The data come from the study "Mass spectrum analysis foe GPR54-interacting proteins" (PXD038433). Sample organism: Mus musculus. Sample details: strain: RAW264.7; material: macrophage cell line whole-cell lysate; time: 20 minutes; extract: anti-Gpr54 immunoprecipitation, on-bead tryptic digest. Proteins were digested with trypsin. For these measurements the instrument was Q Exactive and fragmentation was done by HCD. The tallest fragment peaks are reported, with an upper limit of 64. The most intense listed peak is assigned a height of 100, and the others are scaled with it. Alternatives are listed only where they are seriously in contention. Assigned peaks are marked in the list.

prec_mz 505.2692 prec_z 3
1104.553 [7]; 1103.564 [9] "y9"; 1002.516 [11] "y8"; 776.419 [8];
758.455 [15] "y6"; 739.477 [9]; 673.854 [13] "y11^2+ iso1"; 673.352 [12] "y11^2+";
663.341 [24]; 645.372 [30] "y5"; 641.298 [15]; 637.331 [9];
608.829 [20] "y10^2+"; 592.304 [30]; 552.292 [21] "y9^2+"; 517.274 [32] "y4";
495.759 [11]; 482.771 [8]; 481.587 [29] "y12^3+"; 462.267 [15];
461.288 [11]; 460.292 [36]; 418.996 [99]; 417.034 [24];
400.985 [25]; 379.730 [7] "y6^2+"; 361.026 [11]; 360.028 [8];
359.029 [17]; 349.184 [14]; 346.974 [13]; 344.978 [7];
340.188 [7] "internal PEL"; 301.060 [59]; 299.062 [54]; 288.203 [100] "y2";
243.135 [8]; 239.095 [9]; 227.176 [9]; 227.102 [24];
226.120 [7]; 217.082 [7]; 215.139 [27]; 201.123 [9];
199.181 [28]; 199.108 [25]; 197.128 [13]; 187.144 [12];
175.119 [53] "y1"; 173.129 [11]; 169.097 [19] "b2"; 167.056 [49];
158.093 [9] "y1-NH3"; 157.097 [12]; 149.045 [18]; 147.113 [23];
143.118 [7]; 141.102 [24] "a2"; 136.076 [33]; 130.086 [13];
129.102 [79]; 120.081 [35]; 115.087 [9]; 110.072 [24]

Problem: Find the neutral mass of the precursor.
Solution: Multiplying (m/z − 1.00728) by 3 gives a neutral mass of 1512.786 Da.

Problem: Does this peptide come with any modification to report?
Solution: Negative.

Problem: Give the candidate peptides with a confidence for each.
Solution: APELTDELKNDLR
Estimated probability: 0.99